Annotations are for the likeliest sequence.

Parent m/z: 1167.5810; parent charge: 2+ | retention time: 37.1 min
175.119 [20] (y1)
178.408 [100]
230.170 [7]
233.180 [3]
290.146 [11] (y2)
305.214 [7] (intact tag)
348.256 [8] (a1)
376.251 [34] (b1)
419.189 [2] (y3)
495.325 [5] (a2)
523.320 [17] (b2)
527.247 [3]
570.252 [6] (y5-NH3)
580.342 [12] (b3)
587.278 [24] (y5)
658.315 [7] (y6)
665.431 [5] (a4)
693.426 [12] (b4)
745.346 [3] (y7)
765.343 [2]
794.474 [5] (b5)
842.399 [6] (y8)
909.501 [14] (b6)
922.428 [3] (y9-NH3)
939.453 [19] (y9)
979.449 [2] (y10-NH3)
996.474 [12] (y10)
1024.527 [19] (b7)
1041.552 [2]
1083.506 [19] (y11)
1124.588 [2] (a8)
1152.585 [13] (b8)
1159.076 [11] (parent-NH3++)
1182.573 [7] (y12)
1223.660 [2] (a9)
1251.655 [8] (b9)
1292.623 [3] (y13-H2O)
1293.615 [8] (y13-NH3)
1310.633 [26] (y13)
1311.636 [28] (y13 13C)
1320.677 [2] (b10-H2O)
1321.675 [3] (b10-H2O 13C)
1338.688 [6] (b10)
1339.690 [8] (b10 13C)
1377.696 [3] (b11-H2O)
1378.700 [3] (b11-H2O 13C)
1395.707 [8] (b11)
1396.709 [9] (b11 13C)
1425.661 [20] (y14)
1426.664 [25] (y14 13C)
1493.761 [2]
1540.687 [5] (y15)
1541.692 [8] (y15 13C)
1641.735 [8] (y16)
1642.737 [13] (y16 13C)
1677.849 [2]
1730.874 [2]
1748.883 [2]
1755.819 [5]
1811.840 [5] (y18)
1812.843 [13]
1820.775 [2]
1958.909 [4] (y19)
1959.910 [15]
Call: [TMTpro]-AFGLTDDQVSGPPSAPAEDR
Probability correct: 0.99
Lower-ranked matches: nothing close
Molecular formula: C94[13C]7H157N25[15N]2O36
Calculated mass: 2333.1460 Da
Error: +0.6 ppm
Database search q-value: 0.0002
Protein: Protein TFG (TFG, Q92734)
Species: Homo sapiens
Measured neutral mass: 2333.147 Da
Cleavage: one end was not made by the enzyme

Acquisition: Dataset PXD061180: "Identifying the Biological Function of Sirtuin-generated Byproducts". The sample analysed here came from Homo sapiens. Sample conditions: strain: HCT116; material: cell lysate; extract: soluble fraction after 48-58 °C heat gradient; multiplexed treatments: water control, O-acetyl-ADP-ribose, ADP-ribose, nicotinamide, NAD, AMP (1 mM each). The proteins were cleaved with trypsin. Measured on Orbitrap Fusion Lumos (HCD).